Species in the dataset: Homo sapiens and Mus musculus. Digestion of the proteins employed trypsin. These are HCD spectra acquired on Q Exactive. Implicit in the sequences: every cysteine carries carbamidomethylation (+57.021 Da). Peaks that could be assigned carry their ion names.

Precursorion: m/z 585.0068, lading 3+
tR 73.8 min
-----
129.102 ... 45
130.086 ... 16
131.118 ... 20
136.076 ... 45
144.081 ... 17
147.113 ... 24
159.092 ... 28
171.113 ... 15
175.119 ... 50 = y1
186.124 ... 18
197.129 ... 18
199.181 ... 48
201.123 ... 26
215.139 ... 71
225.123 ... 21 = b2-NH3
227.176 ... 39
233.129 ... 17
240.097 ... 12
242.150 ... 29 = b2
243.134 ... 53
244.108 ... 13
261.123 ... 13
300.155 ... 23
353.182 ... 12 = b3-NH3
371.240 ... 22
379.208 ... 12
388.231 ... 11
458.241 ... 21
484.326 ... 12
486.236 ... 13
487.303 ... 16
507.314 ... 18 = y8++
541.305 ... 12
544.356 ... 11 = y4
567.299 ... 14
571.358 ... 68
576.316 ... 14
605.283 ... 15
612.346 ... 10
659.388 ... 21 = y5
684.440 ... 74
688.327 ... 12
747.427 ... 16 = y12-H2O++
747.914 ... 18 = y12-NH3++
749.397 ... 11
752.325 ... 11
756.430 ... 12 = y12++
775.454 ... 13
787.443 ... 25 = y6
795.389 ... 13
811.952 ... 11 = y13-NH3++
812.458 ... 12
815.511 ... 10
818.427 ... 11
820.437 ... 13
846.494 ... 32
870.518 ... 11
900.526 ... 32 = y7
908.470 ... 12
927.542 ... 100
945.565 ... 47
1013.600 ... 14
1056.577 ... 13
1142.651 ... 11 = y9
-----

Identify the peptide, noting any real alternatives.
1. IQQLQEILQDLQKR	secure
Likely interfering peptide: HQILEQAVEDYAETVHQLSK/4 at m/z 585.30, with y1 147.113, b3 379.208, y5 612.346, b6 749.397, y7 812.458